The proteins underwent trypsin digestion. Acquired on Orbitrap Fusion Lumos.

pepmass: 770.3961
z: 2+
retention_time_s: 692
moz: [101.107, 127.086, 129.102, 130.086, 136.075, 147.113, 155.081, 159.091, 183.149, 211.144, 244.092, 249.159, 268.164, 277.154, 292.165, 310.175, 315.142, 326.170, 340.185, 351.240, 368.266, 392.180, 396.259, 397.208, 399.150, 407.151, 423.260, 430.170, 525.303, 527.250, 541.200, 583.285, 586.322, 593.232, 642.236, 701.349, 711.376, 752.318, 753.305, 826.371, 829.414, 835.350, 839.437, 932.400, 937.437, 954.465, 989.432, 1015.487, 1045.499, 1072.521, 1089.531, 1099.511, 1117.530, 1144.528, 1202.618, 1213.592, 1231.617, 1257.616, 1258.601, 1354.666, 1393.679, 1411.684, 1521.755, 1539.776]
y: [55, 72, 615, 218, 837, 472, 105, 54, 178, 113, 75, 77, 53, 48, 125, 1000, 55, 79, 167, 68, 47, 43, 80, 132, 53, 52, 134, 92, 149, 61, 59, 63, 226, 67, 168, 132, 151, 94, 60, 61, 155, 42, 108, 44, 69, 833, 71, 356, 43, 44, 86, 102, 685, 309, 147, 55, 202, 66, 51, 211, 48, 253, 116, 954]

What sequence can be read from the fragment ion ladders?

Converting the precursor at m/z 770.3961 (2+) to neutral mass gives 1538.778 Da.

Here is the y series, read from the C-terminus and starting from water plus a proton (19.018):
y1 147.113: +128.095 = K
y2 310.175: +163.062 = Y
y3 423.260: +113.085 = L/I
y4 586.322: +163.062 = Y
y5 701.349: +115.027 = D
y6 829.414: +128.065 = Q
y7 1015.487: +186.073 = W
y8 1144.528: +129.041 = E
y9 1257.616: +113.088 = L/I
y10 1354.666: +97.050 = P
y11 1411.684: +57.018 = G
Last y -> MH+ (whole peptide): 128.10 = K

b ions: N-terminus first, starting mass one proton (1.007):
b ion 396.259: +395.252 = a stretch of undetermined residues
b ion 525.303: +129.044 = E
b ion 711.376: +186.073 = W
b ion 839.437: +128.061 = Q
b ion 954.465: +115.028 = D
b ion 1117.530: +163.065 = Y
b ion 1393.679: +276.149 = a gap, perhaps L/I + Y
Final b -> MH+ less water: 128.10 = K

The peptide KGPLEWQDYIYK is the match, with a theoretical mass of 1538.777 Da. The ladders do not distinguish L from I.

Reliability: 0.99
Assignments: 101.107 (a1); 127.086 (int(GP-CO)); 129.102 (y1-H2O); 130.086 (y1-NH3); 136.075 (imm(Y)); 147.113 (y1); 155.081 (int(GP)); 159.091 (imm(W)); 183.149 (int(PL-CO)); 211.144 (int(PL)); 244.092 (int(QD)); 249.159 (int(YI-CO)); 268.164 (int(GPL)); 277.154 (int(YI)); 292.165 (y2-H2O); 310.175 (y2); 315.142 (int(WQ)); 340.185 (int(PLE)); 368.266 (a4); 392.180 (int(DYI)); 396.259 (b4); 397.208 (int(GPLE)); 423.260 (y3); 430.170 (int(WQD)); 525.303 (b5); 586.322 (y4); 593.232 (int(WQDY)); 701.349 (y5); 711.376 (b6); 829.414 (y6); 839.437 (b7); 937.437 (b8-NH3); 954.465 (b8); 1015.487 (y7); 1089.531 (a9); 1099.511 (b9-H2O); 1117.530 (b9); 1144.528 (y8); 1213.592 (b10-NH3); 1257.616 (y9); 1354.666 (y10); 1393.679 (b11); 1411.684 (y11); 1539.776 (prec)